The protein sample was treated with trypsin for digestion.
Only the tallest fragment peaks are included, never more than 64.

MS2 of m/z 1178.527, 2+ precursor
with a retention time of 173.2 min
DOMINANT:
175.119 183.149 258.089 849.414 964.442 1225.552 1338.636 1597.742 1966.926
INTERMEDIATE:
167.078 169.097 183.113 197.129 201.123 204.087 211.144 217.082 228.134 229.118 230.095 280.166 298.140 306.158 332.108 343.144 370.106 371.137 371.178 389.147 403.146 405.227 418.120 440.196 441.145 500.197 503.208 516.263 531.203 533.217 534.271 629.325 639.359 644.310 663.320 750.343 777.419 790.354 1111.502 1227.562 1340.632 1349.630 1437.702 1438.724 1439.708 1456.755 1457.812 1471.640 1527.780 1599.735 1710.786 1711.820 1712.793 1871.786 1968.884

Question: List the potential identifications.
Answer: {"EVC(cam)PC(cam)LC(cam)VINFDVSEEVMR": 0.99}

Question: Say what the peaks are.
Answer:
1338.636 → y11
849.414 → y7
1597.742 → y13
1225.552 → y10
258.089 → int. C(cam)P
175.119 → y1
964.442 → y8
1437.702 → y12
750.343 → y6
1111.502 → y9
418.120 → int. C(cam)PC(cam)
531.203 → int. C(cam)PC(cam)L
371.178 → int. PC(cam)L
201.123 → a2
371.137 → b3-18
229.118 → b2
534.271 → y4
389.147 → b3
230.095 → int. C(cam)P-28
217.082 → int. SE
405.227 → y3
228.134 → int. IN
663.320 → y5
516.263 → y4-18
790.354 → y13-18^2
306.158 → y2

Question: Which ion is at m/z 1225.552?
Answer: m/z 1225.552 is labelled y10, which refers to the last 10 residues (NFDVSEEVMR), charge 1+.